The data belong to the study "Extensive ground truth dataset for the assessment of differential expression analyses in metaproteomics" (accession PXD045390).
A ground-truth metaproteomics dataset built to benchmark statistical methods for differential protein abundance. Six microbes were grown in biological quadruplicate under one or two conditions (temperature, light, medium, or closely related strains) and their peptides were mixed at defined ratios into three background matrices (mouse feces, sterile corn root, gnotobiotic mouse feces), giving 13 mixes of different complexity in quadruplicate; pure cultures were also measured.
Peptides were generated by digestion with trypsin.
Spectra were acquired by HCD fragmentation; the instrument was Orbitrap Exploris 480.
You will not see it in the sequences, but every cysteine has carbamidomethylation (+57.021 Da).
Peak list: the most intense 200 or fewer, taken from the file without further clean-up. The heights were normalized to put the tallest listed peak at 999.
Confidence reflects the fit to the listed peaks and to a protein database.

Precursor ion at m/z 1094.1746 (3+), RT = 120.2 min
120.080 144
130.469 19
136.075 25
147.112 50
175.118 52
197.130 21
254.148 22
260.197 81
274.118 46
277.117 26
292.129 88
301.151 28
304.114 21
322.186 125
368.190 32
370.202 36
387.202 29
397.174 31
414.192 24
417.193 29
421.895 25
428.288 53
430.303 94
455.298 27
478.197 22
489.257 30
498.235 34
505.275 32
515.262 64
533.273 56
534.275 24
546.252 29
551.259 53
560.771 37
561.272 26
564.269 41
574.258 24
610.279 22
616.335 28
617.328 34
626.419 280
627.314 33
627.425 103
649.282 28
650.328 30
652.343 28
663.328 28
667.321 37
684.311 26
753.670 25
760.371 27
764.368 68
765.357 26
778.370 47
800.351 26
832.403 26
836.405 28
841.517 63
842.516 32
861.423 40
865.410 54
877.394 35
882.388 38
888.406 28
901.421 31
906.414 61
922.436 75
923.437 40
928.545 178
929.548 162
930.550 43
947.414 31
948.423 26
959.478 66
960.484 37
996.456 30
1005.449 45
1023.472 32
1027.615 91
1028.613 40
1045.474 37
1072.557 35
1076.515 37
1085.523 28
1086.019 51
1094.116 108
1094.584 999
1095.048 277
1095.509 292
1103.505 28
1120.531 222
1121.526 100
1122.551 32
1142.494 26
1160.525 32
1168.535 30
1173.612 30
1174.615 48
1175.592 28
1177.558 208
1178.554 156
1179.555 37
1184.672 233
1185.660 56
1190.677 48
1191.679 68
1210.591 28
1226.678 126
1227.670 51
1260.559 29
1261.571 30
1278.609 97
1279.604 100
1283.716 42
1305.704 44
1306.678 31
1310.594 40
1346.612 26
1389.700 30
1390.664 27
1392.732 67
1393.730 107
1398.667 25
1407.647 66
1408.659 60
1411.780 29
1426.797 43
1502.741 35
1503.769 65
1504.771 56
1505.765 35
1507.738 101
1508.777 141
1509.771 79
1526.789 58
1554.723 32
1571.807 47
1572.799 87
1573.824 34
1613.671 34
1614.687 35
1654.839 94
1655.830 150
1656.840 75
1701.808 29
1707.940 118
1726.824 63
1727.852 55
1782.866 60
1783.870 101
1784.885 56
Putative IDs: {"LLDGNNSYSGFAATSDLFETGPTGTNVNDFR": "99%"}
Mods: none
Chemical formula: C142H210N38O52
Error: +1.9 ppm
Backbone bonds with an ion: 17 of 30
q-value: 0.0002
Precursor neutral mass: 3279.502 Da
Peak labels:
y10	1120.531
y11	1177.558
y11 iso1	1178.554
imm F	120.080
y2	322.186
y12 iso1	1279.604
y10 iso1	1121.526
y12	1278.609
y8	922.436
y6	764.368
y13	1407.647
b17	1726.824
y13 iso1	1408.659
y7	865.410
y4	551.259
y1	175.118
y8 iso1	923.437
b13	1310.594
y10^2	560.771
y11 iso2	1179.555
b8	877.394
b6	627.314
y9	1023.472
y14	1554.723
y11-17	1160.525
b9-17	947.414
b11	1168.535
y12-17	1261.571
y5	650.328
y10-17	1103.505
y10^2 iso1	561.272
b9-17 iso1	948.423
imm Y	136.075
b6-17	610.279
int. TSD	304.114
Probable co-eluting peptide: GFSLGAFDSDYVSSQPVGILK (2+, m/z 1094.05): y1 147.112, y2 260.197, b3 292.129, y4 430.303, b6 533.273, y6 626.419, y8 841.517, y9 928.545, y10 1027.615, y11 1190.677, y12 1305.704, y13 1392.732, y15 1654.839